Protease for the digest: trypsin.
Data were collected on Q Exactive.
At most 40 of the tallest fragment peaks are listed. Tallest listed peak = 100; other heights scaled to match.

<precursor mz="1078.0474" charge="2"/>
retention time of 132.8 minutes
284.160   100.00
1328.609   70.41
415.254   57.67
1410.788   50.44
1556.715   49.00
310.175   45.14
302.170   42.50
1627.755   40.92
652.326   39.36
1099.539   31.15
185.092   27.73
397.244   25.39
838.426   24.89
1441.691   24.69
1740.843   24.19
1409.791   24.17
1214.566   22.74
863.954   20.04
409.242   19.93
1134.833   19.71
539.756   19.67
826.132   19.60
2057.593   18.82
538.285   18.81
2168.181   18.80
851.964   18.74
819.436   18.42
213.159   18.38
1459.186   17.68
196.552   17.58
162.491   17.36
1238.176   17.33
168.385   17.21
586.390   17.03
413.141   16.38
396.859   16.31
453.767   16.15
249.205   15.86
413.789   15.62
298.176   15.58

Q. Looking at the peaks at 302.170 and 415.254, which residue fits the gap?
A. Peak-to-peak difference 113.084; matches leucine or isoleucine (L/I), residue mass 113.084.

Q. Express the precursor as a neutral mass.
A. 2154.080 Da, calculated as (m/z − 1.00728) × 2.

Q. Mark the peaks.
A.
y2: 310.175
y3: 409.242
y4: 538.285
y5: 652.326
y7: 838.426
y9: 1099.539
y10: 1214.566
y11: 1328.609
y12: 1441.691
y13: 1556.715
y14: 1627.755
y15: 1740.843
b3: 302.170
b4: 415.254
b2-H2O: 185.092
b3-H2O: 284.160
b4-H2O: 397.244
VL internal: 213.159

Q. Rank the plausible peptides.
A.
  TTVLLADINDFNSVNEVYK (0.99)

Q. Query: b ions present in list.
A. b3 and b4.

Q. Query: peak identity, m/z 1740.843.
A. m/z 1740.843 = y15; the last 15 residues (LADINDFNSVNEVYK), charge 1+.

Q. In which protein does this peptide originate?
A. 2-iminobutanoate/2-iminopropanoate deaminase (RIDA, A0A671TWX8), residues 79 to 97.

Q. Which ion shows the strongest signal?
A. It is b3-H2O at m/z 284.160: the first 3 residues (TTV), charge 1+ after loss of water.